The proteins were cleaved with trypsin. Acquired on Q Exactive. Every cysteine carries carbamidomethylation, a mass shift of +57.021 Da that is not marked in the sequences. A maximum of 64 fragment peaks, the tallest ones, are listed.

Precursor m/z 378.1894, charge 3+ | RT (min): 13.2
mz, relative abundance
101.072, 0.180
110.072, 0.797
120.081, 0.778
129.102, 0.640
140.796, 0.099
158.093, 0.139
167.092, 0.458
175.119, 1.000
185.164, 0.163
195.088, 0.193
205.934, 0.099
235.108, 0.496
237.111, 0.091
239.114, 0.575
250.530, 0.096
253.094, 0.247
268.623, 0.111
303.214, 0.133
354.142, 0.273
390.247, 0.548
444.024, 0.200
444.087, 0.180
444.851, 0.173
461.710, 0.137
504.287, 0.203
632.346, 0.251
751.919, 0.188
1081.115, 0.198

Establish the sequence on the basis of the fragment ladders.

The neutral mass calculated from the precursor m/z 378.1894 and charge 3+ is 1131.546 Da.

Reading from the C-terminal end, the y series starts at water plus a proton (19.018):
y1 175.119: +156.101 = R
y2 303.214: +128.095 = K
y3 390.247: +87.033 = S
y4 504.287: +114.040 = N
y5 632.346: +128.059 = Q
From the last y ion to the whole peptide (MH+): 500.21 = a stretch of undetermined residues

b ions: N-terminus first, starting mass one proton (1.007):
b2 239.114: +238.107 = a gap (could be H + T, in either order)
b3 354.142: +115.028 = D

Across the two ladders, b 354.142 to the complement of y 632.346: 147.07 = F

The steps fix (238.107 Da)DFQNSKR, where a mass stands for residues that they leave open.

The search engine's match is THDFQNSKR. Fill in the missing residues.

238.107: TH, 238.107 by calculation
Its calculated mass is 1131.542 Da, and the precursor gives 1131.546.

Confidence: very high, 99%
Fragment ions: 101.07 imm(Q) | 110.07 imm(H) | 120.08 imm(F) | 158.09 y1-NH3 | 175.12 y1 | 239.11 b2 | 253.09 internal HD | 303.21 y2 | 354.14 b3 | 390.25 y3 | 504.29 y4 | 632.35 y5